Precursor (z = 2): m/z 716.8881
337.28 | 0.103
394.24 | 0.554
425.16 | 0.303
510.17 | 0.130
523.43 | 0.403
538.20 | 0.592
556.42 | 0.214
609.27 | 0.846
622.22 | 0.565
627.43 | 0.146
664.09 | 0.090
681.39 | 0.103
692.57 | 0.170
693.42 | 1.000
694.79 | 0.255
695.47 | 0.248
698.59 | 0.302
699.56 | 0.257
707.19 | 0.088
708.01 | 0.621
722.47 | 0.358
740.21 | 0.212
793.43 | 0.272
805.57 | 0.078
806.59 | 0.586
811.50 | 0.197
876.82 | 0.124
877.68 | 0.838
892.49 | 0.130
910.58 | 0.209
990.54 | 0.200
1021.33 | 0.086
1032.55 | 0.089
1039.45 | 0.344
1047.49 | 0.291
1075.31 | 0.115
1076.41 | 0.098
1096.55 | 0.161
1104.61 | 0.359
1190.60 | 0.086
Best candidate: EAGAGGLAIAVEGPSK(+6) [confident, 99%]
Modifications: a heavy SILAC label on K16
Formula: C55[13C]6H103N17O22
Calculated mass: 1431.7665 Da
Cleavages seen: 10 of 15
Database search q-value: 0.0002
From protein: Filamin-A (Flna, Q8BTM8)
Protein positions: 2265-2280
Taxon: Mus musculus
Marked peaks:
337.28 | 0.103 (y3)
394.24 | 0.554 (y4)
425.16 | 0.303 (b6-18)
510.17 | 0.130 (?)
523.43 | 0.403 (y5)
538.20 | 0.592 (b7-18)
556.42 | 0.214 (b7)
609.27 | 0.846 (b8-18)
622.22 | 0.565 (y6)
627.43 | 0.146 (b8)
664.09 | 0.090 (?)
681.39 | 0.103 (?)
692.57 | 0.170 (?)
693.42 | 1.000 (y7)
694.79 | 0.255 (?)
695.47 | 0.248 (?)
698.59 | 0.302 (?)
699.56 | 0.257 (?)
707.19 | 0.088 (?)
708.01 | 0.621 (prec-18^2)
722.47 | 0.358 (b9-18)
740.21 | 0.212 (b9)
793.43 | 0.272 (b10-18)
805.57 | 0.078 (?)
806.59 | 0.586 (y8)
811.50 | 0.197 (b10)
876.82 | 0.124 (?)
877.68 | 0.838 (y9)
892.49 | 0.130 (b11-18)
910.58 | 0.209 (b11)
990.54 | 0.200 (y10)
1021.33 | 0.086 (?)
1032.55 | 0.089 (?)
1039.45 | 0.344 (b12)
1047.49 | 0.291 (y11)
1075.31 | 0.115 (?)
1076.41 | 0.098 (?)
1096.55 | 0.161 (b13)
1104.61 | 0.359 (y12)
1190.60 | 0.086 (?)

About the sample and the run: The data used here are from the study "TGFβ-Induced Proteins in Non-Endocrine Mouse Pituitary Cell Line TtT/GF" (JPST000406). The origin of the sample is Mus musculus. Experimental condition: strain: TtT/GF; material: cultured cells; silac mix: vehicle (light) and TGFβ (heavy); fraction: fraction 3. Digest: trypsin. MS used: LTQ Orbitrap. Fragment masses are of low resolution, good to about 0.5 m/z.